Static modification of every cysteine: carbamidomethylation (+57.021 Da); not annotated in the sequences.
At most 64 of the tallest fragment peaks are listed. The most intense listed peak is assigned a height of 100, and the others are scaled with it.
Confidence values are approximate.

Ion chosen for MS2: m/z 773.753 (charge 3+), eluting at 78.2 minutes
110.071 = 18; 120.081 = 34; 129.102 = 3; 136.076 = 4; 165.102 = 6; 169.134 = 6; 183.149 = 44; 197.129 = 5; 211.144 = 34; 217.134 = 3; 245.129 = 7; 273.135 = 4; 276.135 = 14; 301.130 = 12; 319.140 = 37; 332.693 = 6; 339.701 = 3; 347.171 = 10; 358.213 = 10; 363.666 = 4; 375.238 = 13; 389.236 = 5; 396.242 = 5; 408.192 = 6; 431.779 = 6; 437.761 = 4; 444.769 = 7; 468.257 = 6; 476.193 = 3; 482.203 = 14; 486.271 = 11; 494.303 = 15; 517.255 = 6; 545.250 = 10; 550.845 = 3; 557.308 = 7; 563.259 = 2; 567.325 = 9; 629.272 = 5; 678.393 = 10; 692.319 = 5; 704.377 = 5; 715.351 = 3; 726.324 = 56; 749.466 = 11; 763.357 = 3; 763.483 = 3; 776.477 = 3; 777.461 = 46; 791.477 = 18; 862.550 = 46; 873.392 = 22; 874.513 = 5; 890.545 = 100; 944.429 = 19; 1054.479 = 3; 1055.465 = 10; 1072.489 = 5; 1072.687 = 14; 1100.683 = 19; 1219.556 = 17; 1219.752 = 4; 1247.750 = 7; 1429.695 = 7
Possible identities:
1. VPDRVPLIPIFQAFPFYHY (99%)
PTMs: none
Calculated monoisotopic mass: 2318.2252 Da
Backbone bonds with an ion: 15 of 18
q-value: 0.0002
Peak annotations:
b8	890.545
y5	726.324
a8	862.550
b7	777.461
int PL-CO	183.149
y2	319.140
F immonium	120.081
int PL	211.144
y6	873.392
b10	1100.683
y7	944.429
H immonium	110.071
y9	1219.556
b9²⁺	494.303
int FQ	276.135
y3	482.203
a10	1072.687
y2-H2O	301.130
int PIFQ	486.271
a7	749.466
int PFYH	545.250
int FQA	347.171
y8-NH3	1055.465
int PDRVPL	678.393
int PIF	358.213
b5	567.325
y11	1429.695
int PIFQA	557.308
int FP	245.129
b11	1247.750
b4	468.257
a2	169.134
b6²⁺	332.693
int PFY	408.192
y8	1072.489
y4	629.272
b7²⁺	389.236
b2	197.129
int PIFQAF	704.377
Y immonium	136.076
y5²⁺	363.666
a11	1219.752
int FP-CO	217.134
y11²⁺	715.351
b10²⁺	550.845

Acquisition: Protease used: trypsin. How were the spectra acquired? On Orbitrap Exploris 480, using HCD.